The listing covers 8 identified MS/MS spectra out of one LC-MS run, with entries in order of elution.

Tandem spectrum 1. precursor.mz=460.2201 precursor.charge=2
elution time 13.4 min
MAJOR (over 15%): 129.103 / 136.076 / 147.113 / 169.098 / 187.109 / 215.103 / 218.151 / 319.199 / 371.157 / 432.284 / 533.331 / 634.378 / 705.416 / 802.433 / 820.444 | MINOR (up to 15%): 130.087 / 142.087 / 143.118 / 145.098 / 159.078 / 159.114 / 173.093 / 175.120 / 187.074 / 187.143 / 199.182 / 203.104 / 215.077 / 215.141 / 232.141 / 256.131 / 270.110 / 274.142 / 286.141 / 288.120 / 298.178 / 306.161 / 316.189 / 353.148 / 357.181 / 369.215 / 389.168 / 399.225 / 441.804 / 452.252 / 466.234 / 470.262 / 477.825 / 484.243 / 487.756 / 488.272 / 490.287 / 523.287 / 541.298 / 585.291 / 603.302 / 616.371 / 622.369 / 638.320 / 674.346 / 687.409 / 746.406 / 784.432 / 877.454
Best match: EADNAIMR
Confidence: very likely, 90%
Mods: none; Theoretical neutral mass: 918.4229 Da; Mass error: +3.0 ppm; Explained intensity: 3%; Backbone bonds with an ion: 3 of 7; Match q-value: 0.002; Organism: Saccharomyces cerevisiae; Observed mass: 918.426 Da; Stretches of unproven order: E1-N4, A5-I6
Labelled peaks:
  175.120 y1 +R
  306.161 y2 +M
  490.287 y4 +AI
  173.093 a2
  288.120 a3
Likely also present: VDATTITAK, charge 2, m/z 460.26; its peaks: y1 147.113, b2 215.103, y2 218.151, b3 286.141, y3 319.199, y4 432.284, y5 533.331, y6 634.378, y7 705.416, y8 820.444

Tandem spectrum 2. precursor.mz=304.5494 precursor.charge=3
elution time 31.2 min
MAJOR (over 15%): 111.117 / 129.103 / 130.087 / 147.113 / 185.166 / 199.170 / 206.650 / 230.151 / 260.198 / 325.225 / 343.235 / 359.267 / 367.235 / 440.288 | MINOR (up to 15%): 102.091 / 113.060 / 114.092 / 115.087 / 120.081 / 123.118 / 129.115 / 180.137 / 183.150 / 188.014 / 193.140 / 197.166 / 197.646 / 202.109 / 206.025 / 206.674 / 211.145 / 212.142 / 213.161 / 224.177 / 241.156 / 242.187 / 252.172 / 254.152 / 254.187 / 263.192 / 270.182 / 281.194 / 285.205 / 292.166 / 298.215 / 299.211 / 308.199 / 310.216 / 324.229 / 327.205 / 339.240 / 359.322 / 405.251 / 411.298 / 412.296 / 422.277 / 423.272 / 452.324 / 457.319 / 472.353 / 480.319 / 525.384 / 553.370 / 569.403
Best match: TKLPIVIK
Confidence: near certain, 99%
Mods: none; Theoretical neutral mass: 910.6215 Da; Mass error: +5.3 ppm; Explained intensity: 66%; Backbone bonds with an ion: 6 of 7; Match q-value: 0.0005; Organism: Saccharomyces cerevisiae; Observed mass: 910.626 Da; Stretches of unproven order: T1-K2
Labelled peaks:
  147.113 y1 +K
  260.198 y2 +I
  359.267 y3 +V
  180.137 y3++
  472.353 y4 +I
  569.403 y5 +P
  285.205 y5++
  230.151 b2 +TK
  343.235 b3 +L
  440.288 b4 +P
  553.370 b5 +I
  129.103 y1-H2O
  130.087 y1-NH3
  242.187 y2-H2O
  212.142 b2-H2O
  325.225 b3-H2O
  422.277 b4-H2O
  412.296 a4
  183.150 int LP-CO
  185.166 int IV-CO
  211.145 int LP
  213.161 int IV
  310.216 int PIV
  324.229 int LPI
  339.240 int KLP
  452.324 int KLPI

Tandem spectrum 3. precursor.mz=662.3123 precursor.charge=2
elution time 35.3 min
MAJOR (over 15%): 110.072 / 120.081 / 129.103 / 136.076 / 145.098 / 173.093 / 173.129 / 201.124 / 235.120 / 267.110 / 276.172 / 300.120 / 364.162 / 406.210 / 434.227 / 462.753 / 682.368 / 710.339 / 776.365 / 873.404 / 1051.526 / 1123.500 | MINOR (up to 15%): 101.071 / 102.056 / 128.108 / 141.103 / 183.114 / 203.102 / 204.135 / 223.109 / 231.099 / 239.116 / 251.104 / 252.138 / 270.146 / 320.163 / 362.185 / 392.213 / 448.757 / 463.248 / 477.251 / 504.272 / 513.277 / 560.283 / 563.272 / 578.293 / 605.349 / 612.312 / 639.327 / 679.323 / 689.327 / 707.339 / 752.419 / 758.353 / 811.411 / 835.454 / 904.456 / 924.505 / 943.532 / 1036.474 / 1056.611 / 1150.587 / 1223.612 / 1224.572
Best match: VTSYYFETEGK
Confidence: near certain, 99%
Mods: none; Theoretical neutral mass: 1322.6030 Da; Mass error: +5.3 ppm; Explained intensity: 32%; Backbone bonds with an ion: 7 of 10; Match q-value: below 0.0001; Organism: Saccharomyces cerevisiae; Observed mass: 1322.610 Da; Stretches of unproven order: V1-T2, T8-E9, G10-K11
Labelled peaks:
  204.135 y2 +GK
  434.227 y4 +TE
  563.272 y5 +E
  710.339 y6 +F
  873.404 y7 +Y
  1036.474 y8 +Y
  1123.500 y9 +S
  201.124 b2 +VT
  129.103 y1-H2O
  183.114 b2-H2O
  270.146 b3-H2O
  173.129 a2
  102.056 E immonium
  120.081 F immonium
  136.076 Y immonium

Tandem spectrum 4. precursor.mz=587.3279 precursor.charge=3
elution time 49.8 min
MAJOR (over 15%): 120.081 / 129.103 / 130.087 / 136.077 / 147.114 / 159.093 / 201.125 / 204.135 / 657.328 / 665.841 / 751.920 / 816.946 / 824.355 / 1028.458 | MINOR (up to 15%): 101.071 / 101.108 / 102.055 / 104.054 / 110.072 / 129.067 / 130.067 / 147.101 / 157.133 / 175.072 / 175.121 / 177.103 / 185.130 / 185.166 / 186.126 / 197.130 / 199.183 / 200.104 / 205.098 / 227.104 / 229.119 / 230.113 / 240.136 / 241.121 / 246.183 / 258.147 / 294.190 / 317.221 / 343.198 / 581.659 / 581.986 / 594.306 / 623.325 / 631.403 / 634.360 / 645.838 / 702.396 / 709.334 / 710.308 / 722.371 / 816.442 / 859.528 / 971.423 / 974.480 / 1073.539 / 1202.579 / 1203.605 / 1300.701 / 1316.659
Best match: KEVLTREDMIDLLGK
Confidence: near certain, 99%
Mods: none; Theoretical neutral mass: 1758.9550 Da; Mass error: +3.9 ppm; Explained intensity: 44%; Backbone bonds with an ion: 8 of 14; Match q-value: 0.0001; Organism: Saccharomyces cerevisiae; Observed mass: 1758.962 Da; Stretches of unproven order: T5-D11
Labelled peaks:
  147.114 y1 +K
  204.135 y2 +G
  317.221 y3 +L
  645.838 y11++
  702.396 y12++ +L
  751.920 y13++ +V
  816.442 y14++ +E
  258.147 b2 +KE
  665.841 b11++
  129.103 y1-H2O
  130.087 y1-NH3
  186.126 y2-H2O
  240.136 b2-H2O
  241.121 b2-NH3
  657.328 b11-NH3++
  101.108 a1
  581.659 precursor-NH3+++
  102.055 E immonium
  104.054 M immonium
  816.946 y14++ isotope

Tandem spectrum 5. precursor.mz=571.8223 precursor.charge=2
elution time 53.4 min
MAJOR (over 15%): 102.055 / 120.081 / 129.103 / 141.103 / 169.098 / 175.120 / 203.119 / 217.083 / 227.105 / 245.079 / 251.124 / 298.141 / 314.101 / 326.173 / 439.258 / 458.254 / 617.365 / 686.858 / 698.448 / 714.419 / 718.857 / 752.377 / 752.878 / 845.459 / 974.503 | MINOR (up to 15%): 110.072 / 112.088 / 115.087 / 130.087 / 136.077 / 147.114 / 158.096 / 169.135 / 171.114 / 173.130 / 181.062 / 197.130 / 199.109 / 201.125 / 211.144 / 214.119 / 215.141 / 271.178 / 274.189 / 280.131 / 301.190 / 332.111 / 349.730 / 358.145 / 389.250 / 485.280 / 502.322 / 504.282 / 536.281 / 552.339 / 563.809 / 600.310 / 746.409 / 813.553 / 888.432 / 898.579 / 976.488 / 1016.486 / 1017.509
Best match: DESLPVEIIK
Confidence: very likely, 90%
Mods: none; Theoretical neutral mass: 1141.6231 Da; Mass error: +6.1 ppm; Explained intensity: 19%; Backbone bonds with an ion: 5 of 9; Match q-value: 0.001; Organism: Saccharomyces cerevisiae; Observed mass: 1141.630 Da; Stretches of unproven order: D1-E2, P5-V6, E7-I9
Labelled peaks:
  147.114 y1 +K
  502.322 y4 +EII
  698.448 y6 +PV
  349.730 y6++
  898.579 y8 +SL
  245.079 b2 +DE
  332.111 b3 +S
  129.103 y1-H2O
  130.087 y1-NH3
  314.101 b3-H2O
  217.083 a2
  102.055 E immonium

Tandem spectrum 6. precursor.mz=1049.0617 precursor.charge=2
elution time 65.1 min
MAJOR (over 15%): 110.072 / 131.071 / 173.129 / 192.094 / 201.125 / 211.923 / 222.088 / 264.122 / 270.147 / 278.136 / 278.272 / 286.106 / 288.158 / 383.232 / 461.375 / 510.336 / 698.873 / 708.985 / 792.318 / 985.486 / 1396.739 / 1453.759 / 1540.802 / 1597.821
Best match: TVSIVGSGPSGFYTAYHLLK
Confidence: very likely, 90%
Mods: none; Theoretical neutral mass: 2096.0942 Da; Mass error: +7.0 ppm; Explained intensity: 62%; Backbone bonds with an ion: 6 of 19; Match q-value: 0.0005; Organism: Saccharomyces cerevisiae; Observed mass: 2096.109 Da; Stretches of unproven order: T1-V2, I4-V5, P9-K20
Labelled peaks:
  1396.739 y12
  698.873 y12++
  1453.759 y13 +G
  1540.802 y14 +S
  1597.821 y15 +G
  201.125 b2 +TV
  288.158 b3 +S
  270.147 b3-H2O
  383.232 b4-H2O
  173.129 a2
  110.072 H immonium

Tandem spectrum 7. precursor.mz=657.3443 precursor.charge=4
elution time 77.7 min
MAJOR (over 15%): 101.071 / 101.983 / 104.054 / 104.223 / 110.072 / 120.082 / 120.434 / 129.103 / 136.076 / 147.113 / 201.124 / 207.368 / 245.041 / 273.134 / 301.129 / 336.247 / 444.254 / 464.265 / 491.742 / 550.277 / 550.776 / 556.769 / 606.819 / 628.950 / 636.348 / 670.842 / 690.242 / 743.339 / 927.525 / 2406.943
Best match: HYVDEVKEVIQIMDPEQEIALK
Confidence: very likely, 90%
Mods: none; Theoretical neutral mass: 2625.3360 Da; Mass error: +4.6 ppm; Explained intensity: 62%; Backbone bonds with an ion: 7 of 21; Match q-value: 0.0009; Organism: Saccharomyces cerevisiae; Observed mass: 2625.348 Da; Stretches of unproven order: H1-Y2, V3-V6, K7-V9, I12-D14, P15-L21
Labelled peaks:
  147.113 y1 +K
  927.525 y8
  464.265 y8++
  301.129 b2 +HY
  743.339 b6
  550.277 b9++ +KEV
  606.819 b10++ +I
  670.842 b11++ +Q
  129.103 y1-H2O
  491.742 b8-H2O++
  273.134 a2
  101.071 Q immonium
  104.054 M immonium
  110.072 H immonium
  136.076 Y immonium
  550.776 b9++ isotope

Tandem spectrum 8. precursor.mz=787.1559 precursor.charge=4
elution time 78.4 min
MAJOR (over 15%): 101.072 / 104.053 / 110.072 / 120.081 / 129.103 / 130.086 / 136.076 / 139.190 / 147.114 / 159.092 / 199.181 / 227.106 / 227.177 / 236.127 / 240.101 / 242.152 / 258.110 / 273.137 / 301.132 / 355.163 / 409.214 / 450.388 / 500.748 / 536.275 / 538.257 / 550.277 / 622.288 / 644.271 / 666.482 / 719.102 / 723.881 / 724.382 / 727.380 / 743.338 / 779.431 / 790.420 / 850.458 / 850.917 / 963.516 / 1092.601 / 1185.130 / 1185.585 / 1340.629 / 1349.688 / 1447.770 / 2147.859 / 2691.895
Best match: HYVDEVKEVIQIMDPEQEIALKEFDK
Confidence: near certain, 99%
Mods: none; Theoretical neutral mass: 3144.5689 Da; Mass error: +8.1 ppm; Explained intensity: 67%; Backbone bonds with an ion: 14 of 25; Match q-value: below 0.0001; Organism: Saccharomyces cerevisiae; Observed mass: 3144.594 Da; Stretches of unproven order: H1-Y2, V3-E5, K7-E8, I10-I12, M13-D14, E16-Q17, E18-I19, L21-K22, F24-D25
Labelled peaks:
  147.114 y1 +K
  409.214 y3 +FD
  538.257 y4 +E
  779.431 y6 +LK
  850.458 y7 +A
  1092.601 y9 +EI
  1349.688 y11 +EQ
  723.881 y12++ +P
  301.132 b2 +HY
  644.271 b5 +VDE
  743.338 b6 +V
  500.748 b8++ +KE
  550.277 b9++ +V
  727.380 b12++ +IQI
  129.103 y1-H2O
  130.086 y1-NH3
  273.137 a2
  227.106 int PE
  240.101 int EQ-H2O
  242.152 int IQ
  258.110 int EQ
  355.163 int PEQ
  101.072 Q immonium
  104.053 M immonium
  110.072 H immonium
  120.081 F immonium
  136.076 Y immonium
  724.382 y12++ isotope

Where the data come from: Sample organism: Saccharomyces cerevisiae. Sample details: material: mitochondria; genotype: wild type; method: Orbitrap Exploris 480, DDA positive mode. Protein digestion was performed with trypsin. The peptide ions were fragmented by HCD.